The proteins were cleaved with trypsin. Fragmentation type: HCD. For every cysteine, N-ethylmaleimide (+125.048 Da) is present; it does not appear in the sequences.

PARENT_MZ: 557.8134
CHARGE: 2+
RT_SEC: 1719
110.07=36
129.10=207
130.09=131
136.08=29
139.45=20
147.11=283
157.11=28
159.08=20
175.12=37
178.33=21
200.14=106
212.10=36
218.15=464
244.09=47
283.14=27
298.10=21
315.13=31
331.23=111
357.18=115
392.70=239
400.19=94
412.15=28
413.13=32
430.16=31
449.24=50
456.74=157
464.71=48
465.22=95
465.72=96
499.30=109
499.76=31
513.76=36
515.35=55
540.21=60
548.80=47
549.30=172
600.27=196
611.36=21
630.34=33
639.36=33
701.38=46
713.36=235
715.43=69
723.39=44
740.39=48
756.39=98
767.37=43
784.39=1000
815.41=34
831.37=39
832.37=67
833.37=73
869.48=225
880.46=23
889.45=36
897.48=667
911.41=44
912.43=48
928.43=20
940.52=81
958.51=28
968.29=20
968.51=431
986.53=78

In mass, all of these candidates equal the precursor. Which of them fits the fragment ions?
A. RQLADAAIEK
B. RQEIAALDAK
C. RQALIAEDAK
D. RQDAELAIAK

Option D: RQDAELAIAK. b and y ion matches: 3 for A, 6 for B, 6 for C and 15 for D.

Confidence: secure
Interpreted peaks:
mz,ion
129.10,y1-H2O+
130.09,y1-NH3+
147.11,y1+
200.14,y2-H2O+
218.15,y2+
244.09,int. QD
315.13,int. QDA
331.23,y3+
357.18,b6++
392.70,b7++
400.19,b3+
449.24,b8++
515.35,y5+
548.80,prec-H2O++
549.30,prec-NH3++
600.27,b5+
713.36,b6+
715.43,y7+
767.37,b7-NH3+
784.39,b7+
869.48,a8+
880.46,b8-NH3+
897.48,b8+
940.52,y9-H2O+
958.51,y9+
968.51,b9+